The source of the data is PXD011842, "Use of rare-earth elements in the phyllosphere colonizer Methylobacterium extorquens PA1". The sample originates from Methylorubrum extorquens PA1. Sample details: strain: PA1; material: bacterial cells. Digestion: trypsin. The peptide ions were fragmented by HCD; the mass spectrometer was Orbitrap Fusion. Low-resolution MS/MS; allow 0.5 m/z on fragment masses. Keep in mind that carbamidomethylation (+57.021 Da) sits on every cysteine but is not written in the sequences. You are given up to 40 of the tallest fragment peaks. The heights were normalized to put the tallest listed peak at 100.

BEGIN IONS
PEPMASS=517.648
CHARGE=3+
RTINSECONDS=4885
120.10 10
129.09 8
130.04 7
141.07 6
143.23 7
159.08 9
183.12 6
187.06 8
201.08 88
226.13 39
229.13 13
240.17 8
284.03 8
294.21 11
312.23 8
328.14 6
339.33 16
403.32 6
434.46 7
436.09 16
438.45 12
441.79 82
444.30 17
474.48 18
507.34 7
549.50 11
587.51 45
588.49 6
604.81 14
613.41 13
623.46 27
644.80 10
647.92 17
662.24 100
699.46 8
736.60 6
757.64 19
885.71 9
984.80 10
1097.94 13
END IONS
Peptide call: DLPQIVQGIIAQKK (99%)
Chemical formula: C70H123N19O20; Calculated monoisotopic mass: 1549.9192 Da; Share of listed intensity explained: 60%; Cleavages seen: 9 of 13; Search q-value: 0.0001; Taxon: Methylorubrum extorquens; Observed mass: 1549.922 Da
Identified fragments:
- 201.08: a2
- 229.13: b2
- 403.32: y3
- 434.46: y8-H2O^2+
- 441.79: y12^3+
- 474.48: y4
- 549.50: y10^2+ or b5-H2O
- 587.51: y5
- 588.49: y5 13C
- 613.41: y11^2+
- 662.24: y12^2+
- 757.64: y7
- 885.71: y8
- 984.80: y9
- 1097.94: y10